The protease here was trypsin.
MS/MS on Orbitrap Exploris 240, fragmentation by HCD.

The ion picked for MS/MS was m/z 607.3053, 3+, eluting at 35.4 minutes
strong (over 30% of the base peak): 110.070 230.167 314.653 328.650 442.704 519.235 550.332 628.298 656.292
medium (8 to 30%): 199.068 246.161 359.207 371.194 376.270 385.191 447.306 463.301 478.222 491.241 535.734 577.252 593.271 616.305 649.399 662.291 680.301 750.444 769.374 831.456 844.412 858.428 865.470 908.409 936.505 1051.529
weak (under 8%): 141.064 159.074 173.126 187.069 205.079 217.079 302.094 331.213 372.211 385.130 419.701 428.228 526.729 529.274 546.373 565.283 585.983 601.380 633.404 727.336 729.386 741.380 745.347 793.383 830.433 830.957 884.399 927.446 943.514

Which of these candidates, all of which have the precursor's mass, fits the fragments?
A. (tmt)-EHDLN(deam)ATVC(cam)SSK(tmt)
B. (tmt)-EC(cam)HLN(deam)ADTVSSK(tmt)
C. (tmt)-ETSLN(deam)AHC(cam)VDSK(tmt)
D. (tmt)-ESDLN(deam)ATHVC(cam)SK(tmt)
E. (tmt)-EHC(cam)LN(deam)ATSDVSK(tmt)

Which one? B, (tmt)-EC(cam)HLN(deam)ADTVSSK(tmt). Totals of matched b and y ions: 4 for A, 18 for B, 3 for C, 3 for D and 13 for E.

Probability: 99%
Labelled peaks: {"550.332": "y3", "656.292": "b3", "519.235": "b2", "328.650": "b3^2", "110.070": "imm. H", "230.167": "cleaved tag", "442.704": "b5^2", "628.298": "a3", "463.301": "y2", "376.270": "y1", "649.399": "y4", "535.734": "b7^2", "769.374": "b4", "750.444": "y5", "865.470": "y6", "936.505": "y7", "478.222": "b6^2", "577.252": "b8-H2O^2", "359.207": "b1", "1051.529": "y8", "385.191": "b4^2", "491.241": "a2", "199.068": "int. DT-H2O", "526.729": "b7-H2O^2", "884.399": "b5", "302.094": "int. N(deam)AD", "217.079": "int. DT", "741.380": "a4", "187.069": "int. N(deam)A", "331.213": "a1", "159.074": "int. N(deam)A-CO"}